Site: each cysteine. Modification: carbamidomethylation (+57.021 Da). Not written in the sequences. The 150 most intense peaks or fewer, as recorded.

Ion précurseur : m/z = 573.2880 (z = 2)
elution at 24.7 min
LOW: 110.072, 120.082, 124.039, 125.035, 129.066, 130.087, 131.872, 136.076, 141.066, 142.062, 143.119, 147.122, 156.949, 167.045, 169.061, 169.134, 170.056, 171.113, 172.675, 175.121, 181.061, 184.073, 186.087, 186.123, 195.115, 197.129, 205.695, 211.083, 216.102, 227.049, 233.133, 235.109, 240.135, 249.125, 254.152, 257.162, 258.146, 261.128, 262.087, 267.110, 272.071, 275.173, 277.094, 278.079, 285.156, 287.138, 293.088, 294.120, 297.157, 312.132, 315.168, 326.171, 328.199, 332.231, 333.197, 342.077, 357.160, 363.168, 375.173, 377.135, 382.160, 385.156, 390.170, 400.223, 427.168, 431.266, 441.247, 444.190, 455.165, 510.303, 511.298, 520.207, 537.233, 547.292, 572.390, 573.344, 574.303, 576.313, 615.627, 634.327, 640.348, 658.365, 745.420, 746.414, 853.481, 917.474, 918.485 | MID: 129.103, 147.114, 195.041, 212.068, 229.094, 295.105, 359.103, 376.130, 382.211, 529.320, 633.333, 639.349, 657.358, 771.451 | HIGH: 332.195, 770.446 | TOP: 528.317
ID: NNM(ox)LEPVGQK (0.99)
Modifications: oxidation on M3 | Elemental formula: C47H80N14O17S | Mass error: +5.9 ppm | Matched intensity: 70% | Backbone bonds with an ion: 8 of 9 | From protein: Phospholipase B1, membrane-associated (PLB1, Q6P1J6) | Order not shown by the fragments: none
Peak annotations: 129.103 = y1-H2O+ | 130.087 = y1-NH3+ | 147.114 = y1+ | 169.134 = int. PV-CO | 186.087 = int. GQ | 197.129 = int. PV | 211.083 = b2-H2O+ | 212.068 = b2-NH3+ | 229.094 = b2+ | 233.133 = int. M(ox)L-CO | 254.152 = int. PVG | 257.162 = y2-H2O+ | 258.146 = y2-NH3+ | 261.128 = int. M(ox)L | 262.087 = int. NM(ox) | 275.173 = y2+ | 285.156 = int. VGQ | 312.132 = b3-CH4SO+ | 315.168 = y3-NH3+ | 326.171 = int. EPV | 332.195 = y3+ | 333.197 = y3+ M+1 | 359.103 = b3-NH3+ | 375.173 = int. NM(ox)L | 376.130 = b3+ | 377.135 = b3+ M+1 | 382.211 = int. PVGQ | 390.170 = int. M(ox)LE | 431.266 = y4+ | 528.317 = y5+ | 529.320 = y5+ M+1 | 639.349 = y6-H2O+ | 640.348 = y6-H2O+ M+1 | 657.358 = y6+ | 658.365 = y6+ M+1 | 770.446 = y7+ | 771.451 = y7+ M+1 | 853.481 = y8-CH4SO+ | 917.474 = y8+ | 918.485 = y8+ M+1

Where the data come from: Species sampled: Homo sapiens. Precursor fragmentation: HCD.